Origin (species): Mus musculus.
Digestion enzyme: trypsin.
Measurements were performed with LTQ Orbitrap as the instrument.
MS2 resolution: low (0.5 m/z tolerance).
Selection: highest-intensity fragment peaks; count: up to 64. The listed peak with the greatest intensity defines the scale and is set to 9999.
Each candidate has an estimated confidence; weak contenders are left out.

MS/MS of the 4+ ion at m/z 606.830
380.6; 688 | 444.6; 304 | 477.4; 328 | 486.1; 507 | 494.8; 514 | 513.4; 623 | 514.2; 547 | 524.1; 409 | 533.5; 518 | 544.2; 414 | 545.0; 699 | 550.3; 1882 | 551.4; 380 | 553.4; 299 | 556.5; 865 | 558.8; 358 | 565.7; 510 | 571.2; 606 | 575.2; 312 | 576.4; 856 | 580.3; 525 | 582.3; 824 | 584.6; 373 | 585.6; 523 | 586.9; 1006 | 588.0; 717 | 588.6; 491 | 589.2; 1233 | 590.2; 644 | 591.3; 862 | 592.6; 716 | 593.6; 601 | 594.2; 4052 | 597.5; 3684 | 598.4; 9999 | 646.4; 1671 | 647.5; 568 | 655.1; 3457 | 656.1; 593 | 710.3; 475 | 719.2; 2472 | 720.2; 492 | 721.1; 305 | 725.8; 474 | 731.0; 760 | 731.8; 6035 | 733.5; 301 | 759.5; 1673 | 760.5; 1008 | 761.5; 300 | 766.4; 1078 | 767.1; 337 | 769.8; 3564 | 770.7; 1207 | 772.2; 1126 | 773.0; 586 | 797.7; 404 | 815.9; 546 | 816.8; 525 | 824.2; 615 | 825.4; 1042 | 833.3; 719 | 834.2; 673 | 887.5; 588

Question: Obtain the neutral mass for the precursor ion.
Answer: 2423.291 Da [(m/z − 1.00728) × 4].

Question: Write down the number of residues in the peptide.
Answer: Length: 20 residues.

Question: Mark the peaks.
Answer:
| m/z | ion |
|---|---|
| 597.5 | y10++ |
| 769.8 | y13++ |
| 655.1 | y11++ |
| 719.2 | y12++ |
| 759.5 | b6+ |
| 646.4 | b5+ |
| 766.4 | y19+++ |
| 760.5 | b6+ isotope |
| 556.5 | y5+ |
| 887.5 | b7+ |
| 647.5 | b5+ isotope |
| 533.5 | b4+ |

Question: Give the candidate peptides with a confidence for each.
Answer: KM(ox)QELLQTQDFSKFQALKPK
Confidence in the match: near certain
Lower-ranked matches: none found

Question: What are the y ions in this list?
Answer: y5, y10, y11, y12, y13 and y19.

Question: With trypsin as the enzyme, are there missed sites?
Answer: No cut occurred after K1 and K13, so the count is 2.

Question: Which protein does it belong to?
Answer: EH domain-containing protein 1 (Ehd1, Q9WVK4), residues 358 to 377.